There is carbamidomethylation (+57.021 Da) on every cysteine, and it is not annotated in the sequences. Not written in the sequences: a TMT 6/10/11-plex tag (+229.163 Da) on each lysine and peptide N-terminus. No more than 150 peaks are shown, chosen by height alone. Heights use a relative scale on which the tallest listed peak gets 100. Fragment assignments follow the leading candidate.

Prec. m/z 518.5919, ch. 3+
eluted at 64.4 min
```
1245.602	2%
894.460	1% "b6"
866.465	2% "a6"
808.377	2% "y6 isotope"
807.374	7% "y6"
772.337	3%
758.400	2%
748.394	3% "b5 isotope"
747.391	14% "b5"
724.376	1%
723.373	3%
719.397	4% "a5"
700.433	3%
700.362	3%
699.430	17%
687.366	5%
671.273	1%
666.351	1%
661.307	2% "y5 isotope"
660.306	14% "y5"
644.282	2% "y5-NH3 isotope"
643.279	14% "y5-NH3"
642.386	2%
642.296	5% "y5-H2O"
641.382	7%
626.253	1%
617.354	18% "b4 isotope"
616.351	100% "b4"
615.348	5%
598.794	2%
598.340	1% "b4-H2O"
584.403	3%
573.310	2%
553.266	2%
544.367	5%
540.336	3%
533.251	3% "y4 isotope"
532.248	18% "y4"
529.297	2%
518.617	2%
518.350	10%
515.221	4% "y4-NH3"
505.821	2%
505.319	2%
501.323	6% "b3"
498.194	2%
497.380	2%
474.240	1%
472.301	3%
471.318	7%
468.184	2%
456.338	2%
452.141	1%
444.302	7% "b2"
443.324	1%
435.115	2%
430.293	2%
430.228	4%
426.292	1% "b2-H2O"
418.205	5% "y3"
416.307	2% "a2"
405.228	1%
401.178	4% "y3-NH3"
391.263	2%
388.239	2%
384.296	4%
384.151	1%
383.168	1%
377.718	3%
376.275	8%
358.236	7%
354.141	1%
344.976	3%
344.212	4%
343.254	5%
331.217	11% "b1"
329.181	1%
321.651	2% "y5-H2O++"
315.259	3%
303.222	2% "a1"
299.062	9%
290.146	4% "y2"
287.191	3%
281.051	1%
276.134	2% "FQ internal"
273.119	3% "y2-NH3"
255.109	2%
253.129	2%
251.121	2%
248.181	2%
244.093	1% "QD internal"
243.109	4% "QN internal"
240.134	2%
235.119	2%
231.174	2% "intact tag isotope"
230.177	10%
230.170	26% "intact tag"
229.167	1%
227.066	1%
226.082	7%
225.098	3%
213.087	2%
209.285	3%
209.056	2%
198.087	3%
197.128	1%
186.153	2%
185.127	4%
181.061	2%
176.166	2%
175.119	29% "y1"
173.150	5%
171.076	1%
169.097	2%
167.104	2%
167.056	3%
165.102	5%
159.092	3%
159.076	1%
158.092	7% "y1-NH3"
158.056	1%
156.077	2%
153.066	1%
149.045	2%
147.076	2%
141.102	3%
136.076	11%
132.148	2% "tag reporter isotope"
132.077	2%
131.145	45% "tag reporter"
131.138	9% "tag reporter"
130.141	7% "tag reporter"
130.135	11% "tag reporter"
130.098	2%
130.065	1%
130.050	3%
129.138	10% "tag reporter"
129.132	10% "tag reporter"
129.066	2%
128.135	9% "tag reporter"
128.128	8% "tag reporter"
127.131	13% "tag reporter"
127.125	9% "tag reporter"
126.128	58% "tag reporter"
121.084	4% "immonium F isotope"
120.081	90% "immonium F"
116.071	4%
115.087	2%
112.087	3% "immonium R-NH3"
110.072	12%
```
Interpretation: TIGDMFQNQDR
Confidence: 0.99
Other contenders: none
Modifications: only the fixed ones
Matched intensity: 67%
Bond coverage: 10 of 10
Protein's organism: Homo sapiens
Order not shown by the fragments: none

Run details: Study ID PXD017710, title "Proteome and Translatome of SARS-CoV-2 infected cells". The sample was obtained from Homo sapiens. Experimental condition: run type: fraction series; material: cells; fraction: 4. enzyme=trypsin. These are HCD spectra acquired on Q Exactive HF.